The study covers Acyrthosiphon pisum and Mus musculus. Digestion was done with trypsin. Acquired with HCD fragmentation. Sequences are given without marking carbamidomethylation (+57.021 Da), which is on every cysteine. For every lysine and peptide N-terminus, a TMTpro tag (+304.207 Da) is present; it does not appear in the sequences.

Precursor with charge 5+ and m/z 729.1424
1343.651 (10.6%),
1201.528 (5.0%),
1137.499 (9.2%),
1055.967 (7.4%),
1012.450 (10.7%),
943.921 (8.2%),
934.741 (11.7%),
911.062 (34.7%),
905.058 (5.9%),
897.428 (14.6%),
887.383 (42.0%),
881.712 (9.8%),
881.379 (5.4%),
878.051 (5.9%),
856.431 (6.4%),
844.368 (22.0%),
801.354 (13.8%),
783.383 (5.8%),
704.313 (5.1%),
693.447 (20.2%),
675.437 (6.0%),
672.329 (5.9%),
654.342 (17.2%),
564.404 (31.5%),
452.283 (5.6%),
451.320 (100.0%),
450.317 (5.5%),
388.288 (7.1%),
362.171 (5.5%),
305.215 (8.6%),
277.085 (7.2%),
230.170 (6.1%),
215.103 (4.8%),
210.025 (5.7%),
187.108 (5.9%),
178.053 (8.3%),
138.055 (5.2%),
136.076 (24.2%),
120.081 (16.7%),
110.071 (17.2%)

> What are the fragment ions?
451.320 → y1
887.383 → b19³⁺
911.062 → b20³⁺
564.404 → y2
136.076 → immonium Y
844.368 → b18³⁺
693.447 → y3
110.071 → immonium H
654.342 → b3
120.081 → immonium F
897.428 → b6
801.354 → b17³⁺
934.741 → b21³⁺
1012.450 → b14²⁺
1137.499 → b16²⁺
305.215 → intact tag
943.921 → b13²⁺
1055.967 → b15²⁺
277.085 → internal M(+15.99)E
675.437 → y3-H2O
783.383 → b4
452.283 → b1
704.313 → b15³⁺
1201.528 → b17²⁺

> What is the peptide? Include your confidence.
FSDEGGYTCFFRDHSYQEEAAM(+15.99)ELK 0.99

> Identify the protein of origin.
Myelin-oligodendrocyte glycoprotein (Mog, Q61885, Mus musculus), residues 118 to 142.

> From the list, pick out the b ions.
b1, b3, b4, b6, b13, b14, b15, b16, b17, b18, b19, b20 and b21.